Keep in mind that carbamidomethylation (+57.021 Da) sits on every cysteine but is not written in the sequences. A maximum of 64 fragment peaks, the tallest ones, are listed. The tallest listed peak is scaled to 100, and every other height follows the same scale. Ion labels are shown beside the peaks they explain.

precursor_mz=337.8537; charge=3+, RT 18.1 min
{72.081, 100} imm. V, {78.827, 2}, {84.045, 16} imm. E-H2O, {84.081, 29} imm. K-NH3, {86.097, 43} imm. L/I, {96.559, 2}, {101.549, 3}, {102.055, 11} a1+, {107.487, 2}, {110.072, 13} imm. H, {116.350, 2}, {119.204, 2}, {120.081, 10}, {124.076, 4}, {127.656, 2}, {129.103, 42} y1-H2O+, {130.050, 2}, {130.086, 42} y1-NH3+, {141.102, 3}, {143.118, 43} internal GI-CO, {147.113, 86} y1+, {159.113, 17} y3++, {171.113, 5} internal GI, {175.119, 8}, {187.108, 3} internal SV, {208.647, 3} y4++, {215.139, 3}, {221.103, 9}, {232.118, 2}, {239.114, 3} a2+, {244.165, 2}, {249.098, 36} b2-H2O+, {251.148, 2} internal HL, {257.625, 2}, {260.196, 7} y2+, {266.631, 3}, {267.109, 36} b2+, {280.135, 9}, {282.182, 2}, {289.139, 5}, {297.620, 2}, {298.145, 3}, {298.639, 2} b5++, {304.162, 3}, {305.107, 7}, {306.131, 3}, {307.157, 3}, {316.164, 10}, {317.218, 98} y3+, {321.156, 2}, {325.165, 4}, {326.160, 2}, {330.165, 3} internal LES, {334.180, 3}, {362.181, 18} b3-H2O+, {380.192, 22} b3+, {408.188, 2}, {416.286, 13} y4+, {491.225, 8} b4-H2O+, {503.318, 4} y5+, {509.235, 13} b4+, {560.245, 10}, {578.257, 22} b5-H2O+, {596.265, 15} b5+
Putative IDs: {"EHLESVGIK": "almost certain"}
Formula: C44H74N12O15; Intensity explained: 85%; Cleavages seen: 7 of 8; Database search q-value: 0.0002; Protein match: Glucose-methanol-choline oxidoreductase N-terminal domain-containing protein (PSYICH_LOCUS9199, A0A9P0CQW4); Residues: 328-336; Species: Psylliodes chrysocephalus; Neutral mass: 1010.539 Da; Order not fixed by the main ion series: E1-H2

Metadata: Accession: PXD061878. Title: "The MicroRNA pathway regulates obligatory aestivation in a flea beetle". The sample is from Psylliodes chrysocephalus. Experimental condition: material: whole body, adult females (pool of 4). The proteins were cleaved with trypsin. Instrument: Q Exactive; fragmentation: HCD.